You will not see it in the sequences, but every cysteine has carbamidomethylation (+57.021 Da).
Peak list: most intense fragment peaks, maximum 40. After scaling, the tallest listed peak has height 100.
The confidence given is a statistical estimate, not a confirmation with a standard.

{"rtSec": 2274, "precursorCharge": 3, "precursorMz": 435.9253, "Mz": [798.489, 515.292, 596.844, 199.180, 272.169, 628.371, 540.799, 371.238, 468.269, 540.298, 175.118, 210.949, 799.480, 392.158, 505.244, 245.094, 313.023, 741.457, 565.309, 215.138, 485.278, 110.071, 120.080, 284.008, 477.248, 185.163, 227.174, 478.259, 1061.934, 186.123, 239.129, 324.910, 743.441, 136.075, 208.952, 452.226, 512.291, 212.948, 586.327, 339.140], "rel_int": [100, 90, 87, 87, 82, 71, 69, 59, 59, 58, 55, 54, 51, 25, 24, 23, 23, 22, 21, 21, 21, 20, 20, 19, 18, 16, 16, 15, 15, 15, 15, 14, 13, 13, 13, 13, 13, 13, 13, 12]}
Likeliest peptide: LLGSHGLLGSPVR [0.99]
PTMs: none
Elemental formula: C58H100N18O16
Calculated mass: 1304.7565 Da
Precursor error: -1.8 ppm
Matched intensity: 61%
From protein: M-phase inducer phosphatase 2 (CDC25B, P30305)
Residues whose order the peaks leave open: G3-H5, G9-S10, P11-V12
Fragment matches: {"immonium H": 110.071, "y1": 175.118, "y3++": 186.123, "a2": 199.180, "b2": 227.174, "internal GSHG": 339.140, "y3": 371.238, "b10++": 468.269, "y5": 515.292, "y11++": 540.298, "y11++ isotope": 540.799, "b6": 565.309, "y12++": 596.844, "y6": 628.371, "y7": 741.457, "y8": 798.489}

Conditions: The sample material stems from Homo sapiens. Ions fragmented via HCD.